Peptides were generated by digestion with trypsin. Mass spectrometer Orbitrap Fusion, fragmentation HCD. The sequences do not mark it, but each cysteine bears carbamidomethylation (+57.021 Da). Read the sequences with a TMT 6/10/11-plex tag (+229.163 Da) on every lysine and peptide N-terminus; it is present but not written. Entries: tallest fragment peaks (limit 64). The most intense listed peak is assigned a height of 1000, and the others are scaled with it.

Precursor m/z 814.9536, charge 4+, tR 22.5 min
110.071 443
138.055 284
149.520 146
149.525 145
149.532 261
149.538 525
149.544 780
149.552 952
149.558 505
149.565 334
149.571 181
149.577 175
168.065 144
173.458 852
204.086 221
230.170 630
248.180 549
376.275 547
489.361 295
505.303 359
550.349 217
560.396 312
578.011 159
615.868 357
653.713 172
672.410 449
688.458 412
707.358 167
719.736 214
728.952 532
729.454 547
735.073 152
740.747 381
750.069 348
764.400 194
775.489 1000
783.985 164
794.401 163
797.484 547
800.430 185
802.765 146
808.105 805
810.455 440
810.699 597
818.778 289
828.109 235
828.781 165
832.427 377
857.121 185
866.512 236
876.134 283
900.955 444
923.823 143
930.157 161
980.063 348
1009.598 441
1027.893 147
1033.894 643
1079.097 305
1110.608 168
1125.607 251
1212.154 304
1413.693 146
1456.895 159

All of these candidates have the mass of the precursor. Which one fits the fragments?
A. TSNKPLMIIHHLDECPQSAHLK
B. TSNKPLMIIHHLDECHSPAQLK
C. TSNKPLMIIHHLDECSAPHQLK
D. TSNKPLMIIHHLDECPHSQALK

Answer: D (TSNKPLMIIHHLDECPHSQALK). Looking at matched b and y ions, we get 17 for A, 19 for B, 18 for C and 22 for D.

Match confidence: 99%
What each peak is: y5 775.489, tag ion 230.170, precursor-NH3++++ 810.699, y1 376.275, b9++ 13C 729.454, b10++ 797.484, b9++ 728.952, b8++ 672.410, y13++ 900.955, H immonium 110.071, y7 1009.598, precursor-H2O++++ 810.455, y4 688.458, y12++ 832.427, y7++ 505.303, b7++ 615.868, b13++ 980.063, b15+++ 750.069, y3 560.396, y2 489.361, b17+++ 828.109, b6++ 550.349, b18+++ 857.121, b13+++ 653.713, y10++ 707.358, b9 1456.895, y10 1413.693